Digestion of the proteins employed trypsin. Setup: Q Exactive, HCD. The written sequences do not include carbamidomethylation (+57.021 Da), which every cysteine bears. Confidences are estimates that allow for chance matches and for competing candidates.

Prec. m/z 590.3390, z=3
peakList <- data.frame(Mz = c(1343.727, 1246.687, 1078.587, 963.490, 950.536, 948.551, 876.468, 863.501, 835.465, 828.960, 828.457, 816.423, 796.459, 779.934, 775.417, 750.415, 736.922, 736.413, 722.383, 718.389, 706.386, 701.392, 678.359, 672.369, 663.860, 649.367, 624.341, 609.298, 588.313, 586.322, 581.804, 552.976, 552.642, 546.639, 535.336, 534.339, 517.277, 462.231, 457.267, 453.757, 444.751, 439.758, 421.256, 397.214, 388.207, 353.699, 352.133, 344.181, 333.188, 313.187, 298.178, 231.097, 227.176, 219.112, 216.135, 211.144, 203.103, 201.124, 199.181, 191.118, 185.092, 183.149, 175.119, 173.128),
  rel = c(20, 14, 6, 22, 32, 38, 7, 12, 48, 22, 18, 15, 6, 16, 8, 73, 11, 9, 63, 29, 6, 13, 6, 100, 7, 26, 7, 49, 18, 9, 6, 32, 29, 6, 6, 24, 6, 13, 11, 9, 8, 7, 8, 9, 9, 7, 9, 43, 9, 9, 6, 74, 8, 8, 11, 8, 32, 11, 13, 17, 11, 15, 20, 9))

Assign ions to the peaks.
- y(1), 175.119
- a(2), 183.149
- b(2), 211.144
- b(3), 298.178
- int(PSK), 313.187
- y(3), 421.256
- b(9)-18^2+, 444.751
- b(9)^2+, 453.757
- y(4), 534.339
- y(15)^3+, 552.642
- y(15)^3+ isotope, 552.976
- y(5), 649.367
- y(12)-17^2+, 663.860
- y(12)^2+, 672.369
- y(13)^2+, 736.413
- y(6), 750.415
- y(14)^2+, 779.934
- y(15)^2+, 828.457
- y(15)^2+ isotope, 828.960
- y(7), 863.501
- y(8), 950.536
- y(9), 1078.587
- y(11), 1246.687
- y(12), 1343.727

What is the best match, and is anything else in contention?
LPSKPPAQSITDIVFR (confident)